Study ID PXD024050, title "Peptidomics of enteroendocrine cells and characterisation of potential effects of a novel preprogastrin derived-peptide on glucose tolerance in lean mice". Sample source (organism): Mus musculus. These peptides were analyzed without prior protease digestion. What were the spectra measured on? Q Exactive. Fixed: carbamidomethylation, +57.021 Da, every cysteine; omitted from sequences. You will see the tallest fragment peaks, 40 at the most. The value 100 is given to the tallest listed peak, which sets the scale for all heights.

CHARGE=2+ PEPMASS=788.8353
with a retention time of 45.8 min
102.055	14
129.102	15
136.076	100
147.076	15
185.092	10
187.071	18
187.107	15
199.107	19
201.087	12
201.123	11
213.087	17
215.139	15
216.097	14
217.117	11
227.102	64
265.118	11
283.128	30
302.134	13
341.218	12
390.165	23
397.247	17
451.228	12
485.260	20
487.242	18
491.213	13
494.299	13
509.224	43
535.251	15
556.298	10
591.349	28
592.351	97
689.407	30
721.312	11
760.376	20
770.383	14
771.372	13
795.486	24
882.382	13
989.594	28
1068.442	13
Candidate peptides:
1. DAPDGPSVEAEPEYT [60%]
2. another sequence or form [40%]
Assignments: y2 at 283.13 | y4 at 509.22 | b2 at 187.07 | b11 at 1068.44 | y1-H2O at 102.06 | y2-H2O at 265.12 | y4-H2O at 491.21 | b8-H2O at 721.31 | internal PEY at 390.17 | imm(Y) at 136.08